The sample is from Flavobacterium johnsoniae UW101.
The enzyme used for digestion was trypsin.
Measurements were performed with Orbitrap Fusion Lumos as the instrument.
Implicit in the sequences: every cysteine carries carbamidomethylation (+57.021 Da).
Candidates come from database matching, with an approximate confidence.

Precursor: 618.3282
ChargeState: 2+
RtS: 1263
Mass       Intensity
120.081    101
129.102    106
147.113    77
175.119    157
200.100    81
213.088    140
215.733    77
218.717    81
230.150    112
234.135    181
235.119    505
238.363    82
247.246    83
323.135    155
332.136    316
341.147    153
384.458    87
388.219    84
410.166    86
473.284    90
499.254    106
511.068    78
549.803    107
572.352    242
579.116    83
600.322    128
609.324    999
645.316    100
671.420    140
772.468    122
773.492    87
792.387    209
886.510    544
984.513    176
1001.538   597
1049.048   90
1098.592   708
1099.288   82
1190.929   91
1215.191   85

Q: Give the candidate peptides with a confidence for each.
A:
#1 HPDNTVVAQVR (99%)

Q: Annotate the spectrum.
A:
mz,ion
175.119,y1
213.088,internal PD
235.119,b2
332.136,b3-H2O
473.284,y4
549.803,y10++
572.352,y5
609.324,parent-H2O++
671.420,y6
772.468,y7
886.510,y8
984.513,y9-NH3
1001.538,y9
1098.592,y10

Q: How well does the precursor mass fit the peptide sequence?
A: The deviation from the calculated m/z of 618.3282 is 0.0 ppm.

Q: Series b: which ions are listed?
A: b2.

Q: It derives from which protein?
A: Large ribosomal subunit protein bL25 (rplY, A5FKV4), residues 168 to 178.

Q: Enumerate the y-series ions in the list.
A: y1, y4, y5, y6, y7, y8, y9 and y10.